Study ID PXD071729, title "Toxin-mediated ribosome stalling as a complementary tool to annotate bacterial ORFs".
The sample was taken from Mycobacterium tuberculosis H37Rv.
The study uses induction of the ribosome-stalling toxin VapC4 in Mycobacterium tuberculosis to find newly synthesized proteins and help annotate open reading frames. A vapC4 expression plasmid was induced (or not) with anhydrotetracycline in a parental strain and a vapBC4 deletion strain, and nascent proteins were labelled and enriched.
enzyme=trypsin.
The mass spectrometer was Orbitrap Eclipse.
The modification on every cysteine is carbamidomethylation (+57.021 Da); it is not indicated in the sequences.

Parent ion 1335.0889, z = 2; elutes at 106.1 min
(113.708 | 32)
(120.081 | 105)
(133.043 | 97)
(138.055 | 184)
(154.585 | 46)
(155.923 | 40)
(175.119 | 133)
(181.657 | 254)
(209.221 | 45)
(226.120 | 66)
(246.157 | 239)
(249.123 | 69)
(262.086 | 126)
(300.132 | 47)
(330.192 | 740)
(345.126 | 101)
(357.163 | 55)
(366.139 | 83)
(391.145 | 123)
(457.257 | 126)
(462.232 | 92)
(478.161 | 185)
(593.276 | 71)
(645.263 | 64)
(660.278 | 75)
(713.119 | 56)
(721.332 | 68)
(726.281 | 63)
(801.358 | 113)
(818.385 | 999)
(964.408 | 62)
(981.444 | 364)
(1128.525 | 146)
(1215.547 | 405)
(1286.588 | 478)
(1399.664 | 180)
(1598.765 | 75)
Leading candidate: FTCTTDVDMAQIASFYPGAMSEAR
Reliability: 99%
Modified residues: only the fixed ones | Chemical formula: C114H173N29O39S3 | Calculated monoisotopic mass: 2668.1608 Da | Error: +0.9 ppm | Bond coverage: 14 of 23 | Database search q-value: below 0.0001 | Protein: Adenosine kinase (adoK, P9WID5)
Assigned peaks:
- immonium F, 120.081
- immonium C(cam), 133.043
- y1, 175.119
- int(PGA), 226.120
- y2, 246.157
- b2, 249.123
- int(TC), 262.086
- int(PGAM), 357.163
- b3-H2O, 391.145
- y4, 462.232
- int(CTTD), 478.161
- y5, 593.276
- y7, 721.332
- b6, 726.281
- y8-NH3, 801.358
- y8, 818.385
- y9, 981.444
- y10, 1128.525
- y11, 1215.547
- y12, 1286.588
- y13, 1399.664
- y15, 1598.765